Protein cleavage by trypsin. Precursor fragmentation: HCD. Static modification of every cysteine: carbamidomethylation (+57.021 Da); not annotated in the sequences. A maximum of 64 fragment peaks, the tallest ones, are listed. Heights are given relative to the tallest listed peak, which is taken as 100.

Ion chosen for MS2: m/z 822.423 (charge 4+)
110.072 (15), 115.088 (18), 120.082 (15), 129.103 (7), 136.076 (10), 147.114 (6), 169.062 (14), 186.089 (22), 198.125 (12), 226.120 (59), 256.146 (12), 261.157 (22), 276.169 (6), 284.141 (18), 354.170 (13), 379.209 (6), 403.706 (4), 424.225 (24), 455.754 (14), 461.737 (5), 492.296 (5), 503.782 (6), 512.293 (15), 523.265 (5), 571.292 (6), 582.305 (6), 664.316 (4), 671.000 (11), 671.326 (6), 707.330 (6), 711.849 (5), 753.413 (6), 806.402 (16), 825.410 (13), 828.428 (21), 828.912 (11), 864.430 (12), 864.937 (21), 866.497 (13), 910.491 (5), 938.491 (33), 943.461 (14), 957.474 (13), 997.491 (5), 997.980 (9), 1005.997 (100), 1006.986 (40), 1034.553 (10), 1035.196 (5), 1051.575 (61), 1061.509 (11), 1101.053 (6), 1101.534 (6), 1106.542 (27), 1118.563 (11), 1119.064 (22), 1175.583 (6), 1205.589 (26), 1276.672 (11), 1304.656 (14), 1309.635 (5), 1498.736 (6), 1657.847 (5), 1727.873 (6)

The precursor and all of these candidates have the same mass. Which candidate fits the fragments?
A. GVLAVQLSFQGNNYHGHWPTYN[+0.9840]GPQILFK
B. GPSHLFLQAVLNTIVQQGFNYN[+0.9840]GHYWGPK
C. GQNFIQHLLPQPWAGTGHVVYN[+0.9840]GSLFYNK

Answer C: GQNFIQHLLPQPWAGTGHVVYN[+0.9840]GSLFYNK. Ion types: b and y; matched: 1 for A, 2 for B and 20 for C.

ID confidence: 99%
Peak annotations: 110.072 [imm(H)], 120.082 [imm(F)], 129.103 [y1-H2O], 136.076 [imm(Y)], 147.114 [y1], 169.062 [b2-NH3], 186.089 [b2], 198.125 [int(PQ-CO)], 226.120 [int(PQ)], 256.146 [int(PW-CO)], 261.157 [y2], 284.141 [int(PW)], 379.209 [int(IQH)], 424.225 [y3], 492.296 [int(IQHL)], 571.292 [y4], 671.000 [y18+++], 671.326 [b6-NH3], 825.410 [b7], 828.428 [y7], 828.912 [y15++], 864.430 [y16++], 864.937 [y16++ 13C], 910.491 [a8], 938.491 [b8], 943.461 [y8], 957.474 [y17++], 997.491 [y18-NH3++], 1005.997 [y18++], 1034.553 [b9-NH3], 1051.575 [b9], 1061.509 [y19-NH3++], 1118.563 [y20++], 1119.064 [y20++ 13C], 1205.589 [y10], 1276.672 [b11], 1304.656 [y11], 1498.736 [y13], 1727.873 [y16]